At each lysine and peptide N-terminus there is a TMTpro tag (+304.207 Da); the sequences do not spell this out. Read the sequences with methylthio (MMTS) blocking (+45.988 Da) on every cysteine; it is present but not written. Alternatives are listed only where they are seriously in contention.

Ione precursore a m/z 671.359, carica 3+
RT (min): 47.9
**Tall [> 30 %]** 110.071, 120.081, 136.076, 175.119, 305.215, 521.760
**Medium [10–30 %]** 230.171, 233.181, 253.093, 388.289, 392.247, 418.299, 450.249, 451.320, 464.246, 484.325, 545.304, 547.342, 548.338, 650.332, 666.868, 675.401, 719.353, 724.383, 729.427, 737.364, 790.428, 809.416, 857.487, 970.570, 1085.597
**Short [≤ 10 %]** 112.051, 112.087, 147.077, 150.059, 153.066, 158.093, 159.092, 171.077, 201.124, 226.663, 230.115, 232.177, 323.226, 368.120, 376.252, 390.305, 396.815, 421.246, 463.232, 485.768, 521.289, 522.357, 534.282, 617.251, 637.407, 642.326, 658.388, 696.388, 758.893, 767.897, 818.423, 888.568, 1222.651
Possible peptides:
1. LEQDHDLQAILQER (0.99)
Molecular formula: C80[13C]7H143N23[15N]2O29 | Matched intensity: 48% | Cleavages seen: 11 of 13 | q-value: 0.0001 | Taxon: Homo sapiens | Termini: one end was not made by the enzyme
Labelled peaks:
- 110.07: imm. H
- 112.09: imm. R-NH3
- 158.09: y1-NH3
- 175.12: y1
- 253.09: int. DH
- 305.22: whole tag
- 368.12: int. DHD
- 390.31: a1
- 418.30: b1
- 464.25: b5²⁺
- 521.76: b6²⁺
- 545.30: y4
- 547.34: b2
- 642.33: b8²⁺
- 658.39: y5
- 675.40: b3
- 729.43: y6
- 790.43: b4
- 857.49: y7
- 970.57: y8
- 1085.60: y9
- 1222.65: y10

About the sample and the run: The sample analysed here came from Homo sapiens. Conditions of this sample: strain: LNCaP; material: nuclear lysate. The digestion used trypsin. Setup: Orbitrap Exploris 480, HCD.